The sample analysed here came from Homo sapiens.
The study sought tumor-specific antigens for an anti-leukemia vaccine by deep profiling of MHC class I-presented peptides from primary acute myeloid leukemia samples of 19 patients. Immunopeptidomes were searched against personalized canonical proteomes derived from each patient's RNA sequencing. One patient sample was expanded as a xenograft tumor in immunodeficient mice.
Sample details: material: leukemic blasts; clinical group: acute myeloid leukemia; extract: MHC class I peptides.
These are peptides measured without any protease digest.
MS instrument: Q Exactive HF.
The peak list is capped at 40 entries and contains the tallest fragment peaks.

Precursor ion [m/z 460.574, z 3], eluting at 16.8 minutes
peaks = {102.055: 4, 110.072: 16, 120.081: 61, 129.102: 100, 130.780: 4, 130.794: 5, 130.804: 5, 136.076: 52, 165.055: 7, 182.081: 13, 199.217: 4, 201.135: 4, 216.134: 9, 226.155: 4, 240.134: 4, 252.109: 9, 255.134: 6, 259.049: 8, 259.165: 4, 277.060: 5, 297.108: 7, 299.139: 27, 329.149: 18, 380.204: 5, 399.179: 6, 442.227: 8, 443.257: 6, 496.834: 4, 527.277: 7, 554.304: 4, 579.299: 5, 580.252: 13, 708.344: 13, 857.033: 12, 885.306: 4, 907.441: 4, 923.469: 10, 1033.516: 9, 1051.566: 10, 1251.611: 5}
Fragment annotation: 102.055 E immonium; 110.072 H immonium; 120.081 F immonium; 136.076 Y immonium; 182.081 y1; 216.134 b2; 252.109 internal GGH; 329.149 y2; 380.204 internal KGGH; 399.179 internal GGHF; 527.277 b5-NH3; 580.252 y5; 708.344 y6; 907.441 y8; 1051.566 b10; 1251.611 y11
Interpretation: KSKEAQKGGHFY
Assignment confidence: 99%
Explained intensity: 49%
Cleavages seen: 7 of 11
Protein match: DNA mismatch repair protein Msh6 (MSH6, P52701)
Position in protein: 155-166
Observed mass: 1378.700 Da
Stretches of unproven order: K3-E4, A5-Q6, G8-H10